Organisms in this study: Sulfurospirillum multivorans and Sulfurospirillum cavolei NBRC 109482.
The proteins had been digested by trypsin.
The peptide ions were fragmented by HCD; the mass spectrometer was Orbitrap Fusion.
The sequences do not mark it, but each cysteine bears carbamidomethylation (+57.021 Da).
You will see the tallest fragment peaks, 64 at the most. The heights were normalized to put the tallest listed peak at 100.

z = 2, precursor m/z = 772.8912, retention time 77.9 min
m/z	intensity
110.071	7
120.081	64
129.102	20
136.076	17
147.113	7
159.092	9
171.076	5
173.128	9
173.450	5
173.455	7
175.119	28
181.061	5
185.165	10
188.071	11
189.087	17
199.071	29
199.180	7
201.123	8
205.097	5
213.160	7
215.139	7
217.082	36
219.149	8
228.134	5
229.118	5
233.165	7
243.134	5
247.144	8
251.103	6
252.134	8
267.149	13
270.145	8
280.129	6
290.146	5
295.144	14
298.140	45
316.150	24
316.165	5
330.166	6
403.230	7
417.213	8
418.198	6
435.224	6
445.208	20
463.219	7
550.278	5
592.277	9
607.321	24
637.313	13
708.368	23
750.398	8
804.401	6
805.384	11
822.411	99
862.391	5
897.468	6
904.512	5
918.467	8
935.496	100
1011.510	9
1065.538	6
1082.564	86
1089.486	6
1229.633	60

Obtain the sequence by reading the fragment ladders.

The precursor at m/z 772.8912, charge 2+, has a neutral mass of 1543.768 Da.

y series read C-terminus first; origin at water plus a proton (19.018):
y1 175.119: +156.101 = R
y2 290.146: +115.027 = D
y3 403.230: +113.084 = L/I
y5 607.321: +204.091 = tentatively F + G, order unknown
y6 708.368: +101.047 = T
y7 822.411: +114.043 = N
y8 935.496: +113.085 = L/I
y9 1082.564: +147.068 = F
y10 1229.633: +147.069 = F
What remains between the final y ion and the whole peptide (MH+)? 315.14 = residues left unassigned

b series, read from the N-terminus, starting from a proton (1.007):
b2 217.082: +216.075 = tentatively D + T, or E + S, order unknown
b3 316.150: +99.068 = V
b4 463.219: +147.069 = F

From these steps alone: (216.075 Da)VFFLNT(204.091 Da)LDR. I and L are not distinguished.

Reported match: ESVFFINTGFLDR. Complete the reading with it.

216.075: ES, 216.075 by calculation
204.091: GF, 204.090 by calculation
The whole peptide comes to 1543.767 Da, against 1543.768 measured.

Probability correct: 0.99
Peak assignments:
m/z 935.496: y8
m/z 822.411: y7
m/z 1082.564: y9
m/z 120.081: Imm-F
m/z 1229.633: y10
m/z 298.140: b3-H2O
m/z 217.082: b2
m/z 199.071: b2-H2O
m/z 175.119: y1
m/z 316.150: b3
m/z 607.321: y5
m/z 708.368: y6
m/z 445.208: b4-H2O
m/z 189.087: a2
m/z 295.144: int. FF
m/z 267.149: int. FF-CO
m/z 805.384: y7-NH3
m/z 592.277: b5-H2O
m/z 219.149: int. VF-CO
m/z 247.144: int. VF
m/z 918.467: y8-NH3
m/z 201.123: int. LD-CO
m/z 403.230: y3
m/z 463.219: b4
m/z 804.401: y7-H2O
m/z 1065.538: y9-NH3
m/z 435.224: a4
m/z 290.146: y2
m/z 229.118: int. LD
m/z 228.134: int. IN
m/z 205.097: int. GF